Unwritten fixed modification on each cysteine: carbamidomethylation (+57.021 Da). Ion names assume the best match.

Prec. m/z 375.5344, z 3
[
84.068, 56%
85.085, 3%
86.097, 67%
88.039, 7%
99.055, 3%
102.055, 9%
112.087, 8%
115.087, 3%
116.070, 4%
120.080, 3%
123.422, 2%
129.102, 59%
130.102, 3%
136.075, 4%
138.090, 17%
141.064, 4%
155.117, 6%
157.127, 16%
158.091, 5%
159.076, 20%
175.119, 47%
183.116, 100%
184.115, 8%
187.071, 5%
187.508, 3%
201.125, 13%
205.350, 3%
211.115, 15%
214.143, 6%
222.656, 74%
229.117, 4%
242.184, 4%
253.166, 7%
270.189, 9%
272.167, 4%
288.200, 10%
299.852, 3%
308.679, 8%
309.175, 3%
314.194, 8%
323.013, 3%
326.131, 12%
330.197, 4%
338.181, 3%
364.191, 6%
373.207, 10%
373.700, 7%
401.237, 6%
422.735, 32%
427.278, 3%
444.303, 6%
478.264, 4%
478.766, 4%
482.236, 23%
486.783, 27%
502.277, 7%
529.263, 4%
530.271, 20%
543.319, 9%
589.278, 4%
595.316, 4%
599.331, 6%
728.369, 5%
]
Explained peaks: immonium L/I 86.10, immonium E 102.06, immonium R-NH3 112.09, immonium Y 136.08, y1-NH3 158.09, y1 175.12, b2-NH3 253.17, b2 270.19, y2 338.18, b3 401.24, y4 482.24, a4 502.28, b4 530.27, y5 595.32
Peptide call: RLMEIGSYR [high, 99%]
Modifications: none
Formula: C48H81N15O14S
Calculated mass: 1123.5808 Da
Error: +0.5 ppm
Bond coverage: 6 of 8
Protein match: Small ribosomal subunit protein uS13 (rpsM, P66392)
Protein positions: 79-87
Taxon: Streptococcus pneumoniae
Measured neutral mass: 1123.581 Da
Order not fixed by the main ion series: R1-L2, G6-S7

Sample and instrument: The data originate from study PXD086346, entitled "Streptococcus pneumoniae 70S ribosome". This one is from Streptococcus pneumoniae TIGR4. Digestion of the proteins employed trypsin. Instrument = Q Exactive HF.